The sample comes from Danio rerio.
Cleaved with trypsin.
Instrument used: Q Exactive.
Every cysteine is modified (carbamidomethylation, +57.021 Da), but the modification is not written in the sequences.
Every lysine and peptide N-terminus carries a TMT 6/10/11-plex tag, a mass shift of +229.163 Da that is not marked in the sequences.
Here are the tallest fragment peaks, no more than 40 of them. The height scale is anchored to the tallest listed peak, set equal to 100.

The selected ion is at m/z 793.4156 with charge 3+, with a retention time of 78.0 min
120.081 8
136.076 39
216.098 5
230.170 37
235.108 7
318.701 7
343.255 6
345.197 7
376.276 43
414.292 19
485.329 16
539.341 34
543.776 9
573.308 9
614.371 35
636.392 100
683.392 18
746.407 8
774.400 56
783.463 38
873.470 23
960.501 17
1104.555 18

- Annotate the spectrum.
  y1+ +K: 376.28
y2+ +Y: 539.34
y3+ +P: 636.39
y3++: 318.70
y4+ +F: 783.46
b1+ +L: 343.26
b2+ +A: 414.29
b3+ +A: 485.33
b4+ +E: 614.37
b5+ +C: 774.40
b6+ +V: 873.47
b7+ +S: 960.50
b9+ +SG: 1104.56
a5+: 746.41
internal SGA: 216.10
imm. F: 120.08
imm. Y: 136.08
whole tag: 230.17

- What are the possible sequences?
  LAAECVSSGYSGALFPYK, probability 99%

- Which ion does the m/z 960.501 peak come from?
  m/z 960.501 is b7+: the first 7 residues (LAAECVS), charge 1+.

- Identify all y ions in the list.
  y1, y2, y3 and y4.

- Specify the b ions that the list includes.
  b1, b2, b3, b4, b5, b6, b7 and b9.

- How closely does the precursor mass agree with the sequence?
  The computed m/z is 793.4204; the error is therefore -6.0 ppm.